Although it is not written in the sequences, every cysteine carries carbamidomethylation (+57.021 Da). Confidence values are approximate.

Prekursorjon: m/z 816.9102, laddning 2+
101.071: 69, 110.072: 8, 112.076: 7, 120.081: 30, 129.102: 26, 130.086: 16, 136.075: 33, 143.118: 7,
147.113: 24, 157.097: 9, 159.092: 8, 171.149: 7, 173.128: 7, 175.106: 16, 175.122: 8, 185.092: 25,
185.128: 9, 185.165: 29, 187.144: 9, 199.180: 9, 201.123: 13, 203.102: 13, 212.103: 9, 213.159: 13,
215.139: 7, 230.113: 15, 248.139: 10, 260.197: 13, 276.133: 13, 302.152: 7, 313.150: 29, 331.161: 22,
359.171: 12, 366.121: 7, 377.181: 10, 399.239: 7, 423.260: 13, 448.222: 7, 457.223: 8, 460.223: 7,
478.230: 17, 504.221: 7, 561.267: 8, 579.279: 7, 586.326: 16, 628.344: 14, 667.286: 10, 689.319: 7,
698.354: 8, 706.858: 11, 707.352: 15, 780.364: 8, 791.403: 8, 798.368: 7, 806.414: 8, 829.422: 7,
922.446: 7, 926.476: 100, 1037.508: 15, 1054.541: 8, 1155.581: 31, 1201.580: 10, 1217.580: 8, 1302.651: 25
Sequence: TTQFTQPGWYYLK - secure, 99%
Calculated monoisotopic mass: 1631.7984 Da
Precursor error: +4.6 ppm
Bond coverage: 10 of 12
Source protein: Galactocerebrosidase (GALC, P54803)
Protein's organism: Homo sapiens
Ions assigned:
101.071: 69 [Imm-Q], 110.072: 8 [n/a], 112.076: 7 [n/a], 120.081: 30 [Imm-F], 129.102: 26 [y1-H2O], 130.086: 16 [y1-NH3], 136.075: 33 [Imm-Y], 143.118: 7 [n/a],
147.113: 24 [y1], 157.097: 9 [n/a], 159.092: 8 [Imm-W], 171.149: 7 [n/a], 173.128: 7 [n/a], 175.106: 16 [a2], 175.122: 8 [n/a], 185.092: 25 [b2-H2O],
185.128: 9 [n/a], 185.165: 29 [n/a], 187.144: 9 [n/a], 199.180: 9 [n/a], 201.123: 13 [n/a], 203.102: 13 [b2], 212.103: 9 [int(TQ-H2O)], 213.159: 13 [n/a],
215.139: 7 [n/a], 230.113: 15 [int(TQ)], 248.139: 10 [int(QF-CO)], 260.197: 13 [y2], 276.133: 13 [int(QF)], 302.152: 7 [n/a], 313.150: 29 [b3-H2O], 331.161: 22 [b3],
359.171: 12 [int(TQF-H2O)], 366.121: 7 [n/a], 377.181: 10 [int(TQF)], 399.239: 7 [n/a], 423.260: 13 [y3], 448.222: 7 [n/a], 457.223: 8 [n/a], 460.223: 7 [b4-H2O],
478.230: 17 [b4], 504.221: 7 [int(PGWY)], 561.267: 8 [b5-H2O], 579.279: 7 [b5], 586.326: 16 [y4], 628.344: 14 [n/a], 667.286: 10 [int(PGWYY)], 689.319: 7 [b6-H2O],
698.354: 8 [n/a], 706.858: 11 [y11-H2O++], 707.352: 15 [y11-NH3++], 780.364: 8 [n/a], 791.403: 8 [n/a], 798.368: 7 [n/a], 806.414: 8 [n/a], 829.422: 7 [y6],
922.446: 7 [n/a], 926.476: 100 [y7], 1037.508: 15 [y8-NH3], 1054.541: 8 [y8], 1155.581: 31 [y9], 1201.580: 10 [n/a], 1217.580: 8 [n/a], 1302.651: 25 [y10]

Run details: The sample comes from Homo sapiens. The sample: material: breast tumour tissue (FFPE) spiked with super-SILAC mix. Method used for fragmentation: HCD.